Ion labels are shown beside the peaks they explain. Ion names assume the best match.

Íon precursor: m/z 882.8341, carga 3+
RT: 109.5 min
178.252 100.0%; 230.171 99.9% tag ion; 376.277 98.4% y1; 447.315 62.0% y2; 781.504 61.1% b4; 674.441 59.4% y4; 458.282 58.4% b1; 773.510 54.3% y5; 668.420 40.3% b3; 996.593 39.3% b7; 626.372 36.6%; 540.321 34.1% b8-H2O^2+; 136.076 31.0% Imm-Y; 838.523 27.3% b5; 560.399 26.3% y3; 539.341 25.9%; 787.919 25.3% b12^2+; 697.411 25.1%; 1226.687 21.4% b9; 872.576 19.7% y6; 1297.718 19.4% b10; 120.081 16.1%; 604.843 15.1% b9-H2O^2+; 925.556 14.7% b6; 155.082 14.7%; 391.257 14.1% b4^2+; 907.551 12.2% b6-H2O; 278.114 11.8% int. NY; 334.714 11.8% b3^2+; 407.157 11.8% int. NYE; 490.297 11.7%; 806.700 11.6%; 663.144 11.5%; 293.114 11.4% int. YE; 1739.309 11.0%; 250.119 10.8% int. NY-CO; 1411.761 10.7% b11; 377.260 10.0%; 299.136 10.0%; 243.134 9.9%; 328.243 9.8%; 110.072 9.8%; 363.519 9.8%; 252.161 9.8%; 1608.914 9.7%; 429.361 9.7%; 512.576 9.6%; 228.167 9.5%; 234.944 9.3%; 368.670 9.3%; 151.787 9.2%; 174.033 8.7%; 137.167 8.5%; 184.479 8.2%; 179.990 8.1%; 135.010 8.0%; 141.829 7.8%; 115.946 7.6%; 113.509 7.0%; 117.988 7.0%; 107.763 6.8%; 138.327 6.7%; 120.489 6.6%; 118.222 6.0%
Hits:
  [TMT6plex]-K[Succinyl]PLIGSATEANYEAVVNLAK[TMT6plex]	strong
Mods: a TMT 6/10/11-plex tag on the N-terminus, succinylation on K1 and a TMT 6/10/11-plex tag on K20; Chemical formula: C113[13C]8H198N26[15N]2O37; Theoretical neutral mass: 2645.4682 Da; Share of listed intensity explained: 64%; Bonds covered: 16 of 19; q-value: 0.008; Protein: CO dehydrogenase/acetyl-CoA synthase delta subunit, TIM barrel (Dhaf_2796, B8FXA1); Protein positions: 176-195; Taxon: Desulfitobacterium hafniense

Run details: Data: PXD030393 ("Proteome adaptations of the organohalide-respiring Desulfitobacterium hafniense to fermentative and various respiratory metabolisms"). Species sampled: Desulfitobacterium hafniense DCB-2. Experimental condition: strain: DCB-2; material: cells; extract: OFF-Gel peptide fraction; fraction: 01. The protease used was trypsin. Fragment spectra were generated by HCD and measured on Orbitrap Fusion Lumos.